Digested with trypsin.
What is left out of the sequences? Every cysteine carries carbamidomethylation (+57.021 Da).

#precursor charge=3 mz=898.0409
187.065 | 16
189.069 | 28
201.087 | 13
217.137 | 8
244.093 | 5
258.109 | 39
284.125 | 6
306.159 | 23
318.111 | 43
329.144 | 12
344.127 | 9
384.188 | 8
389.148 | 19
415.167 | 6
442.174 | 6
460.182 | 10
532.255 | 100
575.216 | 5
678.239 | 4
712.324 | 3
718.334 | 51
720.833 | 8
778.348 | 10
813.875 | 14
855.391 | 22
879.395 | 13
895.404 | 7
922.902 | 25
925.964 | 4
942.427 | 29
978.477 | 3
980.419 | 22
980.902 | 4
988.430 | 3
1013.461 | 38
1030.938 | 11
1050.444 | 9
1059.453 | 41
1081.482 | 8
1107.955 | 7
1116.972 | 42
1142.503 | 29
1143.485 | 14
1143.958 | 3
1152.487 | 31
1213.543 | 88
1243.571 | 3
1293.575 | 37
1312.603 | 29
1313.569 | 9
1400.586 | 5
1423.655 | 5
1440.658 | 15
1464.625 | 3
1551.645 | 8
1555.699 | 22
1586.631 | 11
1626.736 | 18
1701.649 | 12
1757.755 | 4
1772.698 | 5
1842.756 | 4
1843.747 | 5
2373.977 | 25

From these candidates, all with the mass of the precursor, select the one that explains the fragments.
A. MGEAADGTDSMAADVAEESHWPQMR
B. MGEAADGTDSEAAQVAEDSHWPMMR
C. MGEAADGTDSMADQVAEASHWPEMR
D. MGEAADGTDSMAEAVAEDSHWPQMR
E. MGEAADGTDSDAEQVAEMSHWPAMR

C = MGEAADGTDSMADQVAEASHWPEMR.

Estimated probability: 0.99
Annotation:
- b2, 189.069
- EA internal, 201.087
- DQ internal, 244.093
- GEA internal, 258.109
- y2, 306.159
- b3, 318.111
- GEAA internal, 329.144
- b4, 389.148
- b5-H2O, 442.174
- b5, 460.182
- y4, 532.255
- b6, 575.216
- y12-NH3++, 712.324
- y5, 718.334
- y12++, 720.833
- y13++, 778.348
- y14++, 813.875
- y6, 855.391
- y15++, 879.395
- y16++, 922.902
- y7, 942.427
- y17++, 980.419
- y8, 1013.461
- y18++, 1030.938
- y19-H2O++, 1050.444
- y19++, 1059.453
- y20-H2O++, 1107.955
- y20++, 1116.972
- y9, 1142.503
- y21-H2O++, 1143.485
- y21-NH3++, 1143.958
- y21++, 1152.487
- y10, 1213.543
- y11, 1312.603
- y12-NH3, 1423.655
- y12, 1440.658
- y13, 1555.699
- y14, 1626.736
- y15, 1757.755